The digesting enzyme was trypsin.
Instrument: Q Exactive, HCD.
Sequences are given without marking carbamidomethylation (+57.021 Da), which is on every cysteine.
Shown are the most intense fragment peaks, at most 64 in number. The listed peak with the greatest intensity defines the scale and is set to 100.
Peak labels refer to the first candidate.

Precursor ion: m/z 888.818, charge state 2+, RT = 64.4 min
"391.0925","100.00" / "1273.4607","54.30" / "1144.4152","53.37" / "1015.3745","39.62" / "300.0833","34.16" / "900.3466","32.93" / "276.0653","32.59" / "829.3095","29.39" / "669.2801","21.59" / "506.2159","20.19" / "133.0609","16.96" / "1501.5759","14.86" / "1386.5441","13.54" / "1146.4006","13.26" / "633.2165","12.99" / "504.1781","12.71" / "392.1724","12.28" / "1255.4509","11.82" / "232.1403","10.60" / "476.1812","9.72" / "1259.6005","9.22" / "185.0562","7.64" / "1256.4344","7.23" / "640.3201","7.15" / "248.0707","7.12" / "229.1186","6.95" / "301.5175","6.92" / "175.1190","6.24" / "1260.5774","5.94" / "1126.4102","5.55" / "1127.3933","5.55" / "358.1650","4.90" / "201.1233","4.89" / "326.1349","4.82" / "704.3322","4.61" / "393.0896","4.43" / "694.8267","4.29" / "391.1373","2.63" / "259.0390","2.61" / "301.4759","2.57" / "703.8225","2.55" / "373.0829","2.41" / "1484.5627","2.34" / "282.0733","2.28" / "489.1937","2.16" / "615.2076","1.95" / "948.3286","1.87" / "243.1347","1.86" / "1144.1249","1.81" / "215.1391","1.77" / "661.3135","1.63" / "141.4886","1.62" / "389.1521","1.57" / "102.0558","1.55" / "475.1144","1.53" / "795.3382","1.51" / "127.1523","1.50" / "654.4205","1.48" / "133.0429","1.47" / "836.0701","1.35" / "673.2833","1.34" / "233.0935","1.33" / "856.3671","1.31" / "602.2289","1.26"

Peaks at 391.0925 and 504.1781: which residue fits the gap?
With a residue mass of 113.0841, leucine or isoleucine (L/I) matches the gap of 113.0856.

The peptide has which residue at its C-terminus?
R, arginine.

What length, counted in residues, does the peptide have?
Peptide length = 14 residues.

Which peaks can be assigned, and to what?
102.0558,immonium E
133.0429,immonium C(cam)
175.1190,y1
201.1233,int(DL-CO)
215.1391,int(LQ(deam)-CO)
229.1186,int(DL)
232.1403,y2
243.1347,int(LQ(deam))
248.0707,a2
276.0653,b2
373.0829,b3-H2O
389.1521,int(CDL)
391.0925,b3
392.1724,y3
476.1812,a4
489.1937,y4-NH3
504.1781,b4
506.2159,y4
615.2076,b5-H2O
633.2165,b5
669.2801,y5
829.3095,y6
900.3466,y7
948.3286,b8
1015.3745,y8
1126.4102,y9-H2O
1127.3933,y9-NH3
1144.4152,y9
1255.4509,y10-H2O
1256.4344,y10-NH3
1273.4607,y10
1386.5441,y11
1501.5759,y12

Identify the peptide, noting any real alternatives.
DCDLQ(deam)EDACYNCGR
How sure: 99%
Competing matches: none in contention

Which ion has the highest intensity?
For m/z 391.0925, the assignment is b3: the first 3 residues (DCD), charge 1+.

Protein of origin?
CCHC-type zinc finger nucleic acid binding protein (CNBP, P62633, Homo sapiens), residues 66 to 79; number of other genes with the same peptide: 7.